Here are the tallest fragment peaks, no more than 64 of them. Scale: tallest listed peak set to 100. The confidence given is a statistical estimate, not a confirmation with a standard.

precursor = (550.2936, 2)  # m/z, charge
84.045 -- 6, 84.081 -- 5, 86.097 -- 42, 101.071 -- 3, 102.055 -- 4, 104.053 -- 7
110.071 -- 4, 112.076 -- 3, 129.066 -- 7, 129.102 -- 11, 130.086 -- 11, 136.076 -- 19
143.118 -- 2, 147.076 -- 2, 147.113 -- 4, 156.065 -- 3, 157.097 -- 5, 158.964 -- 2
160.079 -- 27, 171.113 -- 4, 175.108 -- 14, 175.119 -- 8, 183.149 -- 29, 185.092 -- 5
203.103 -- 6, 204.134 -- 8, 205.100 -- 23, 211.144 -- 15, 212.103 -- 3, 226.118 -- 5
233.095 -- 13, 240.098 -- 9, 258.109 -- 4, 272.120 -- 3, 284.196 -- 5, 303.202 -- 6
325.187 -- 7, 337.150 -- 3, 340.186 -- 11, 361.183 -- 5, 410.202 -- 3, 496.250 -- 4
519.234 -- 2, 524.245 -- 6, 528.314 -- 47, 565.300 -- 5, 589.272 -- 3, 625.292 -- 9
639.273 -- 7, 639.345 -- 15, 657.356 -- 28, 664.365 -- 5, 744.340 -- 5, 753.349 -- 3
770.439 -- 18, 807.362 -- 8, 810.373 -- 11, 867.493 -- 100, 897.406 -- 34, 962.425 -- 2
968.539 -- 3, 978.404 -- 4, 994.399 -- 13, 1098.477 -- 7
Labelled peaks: 84.05 (immonium E-H2O) | 84.08 (immonium K-NH3) | 86.10 (immonium L/I) | 101.07 (immonium Q) | 102.06 (immonium E) | 104.05 (immonium M) | 129.10 (y1-H2O) | 130.09 (y1-NH3) | 147.11 (y1) | 157.10 (internal VG) | 183.15 (internal PI-CO) | 204.13 (y2) | 205.10 (a2) | 211.14 (internal PI) | 226.12 (internal PQ) | 233.10 (b2) | 303.20 (y3) | 325.19 (internal PQV) | 340.19 (internal PIE) | 528.31 (y5) | 565.30 (internal PIEPQ) | 639.35 (y6-H2O) | 657.36 (y6) | 664.37 (internal PIEPQV) | 770.44 (y7) | 867.49 (y8) | 968.54 (y9)
Peptide matches:
* MTPIEPQVGK 99%
PTMs: none | Formula: C48H82N12O15S | Mass error: -1.5 ppm | Cleavages seen: 8 of 9 | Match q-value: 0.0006 | Source protein: Ammonia-monooxygenase subunit A (amoA, F4N9Y5) | Protein positions: 165-174 | Precursor neutral mass: 1098.573 Da | Order not shown by the fragments: P6-Q7

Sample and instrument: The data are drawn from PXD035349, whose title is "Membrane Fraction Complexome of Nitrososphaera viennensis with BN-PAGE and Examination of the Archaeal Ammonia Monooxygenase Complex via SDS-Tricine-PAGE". Organism of origin: Nitrososphaera viennensis EN76. Recorded for this sample: strain: EN76; material: membrane fraction; medium: freshwater medium with ammonium chloride and pyruvate; setting: continuous bioreactor culture; extract: n-dodecyl-beta-D-maltoside solubilised membrane proteins, gel bands. Proteins were cut into peptides with trypsin. Instrument: Q Exactive HF. The software merged each recognised isotope cluster into one peak at charge 1.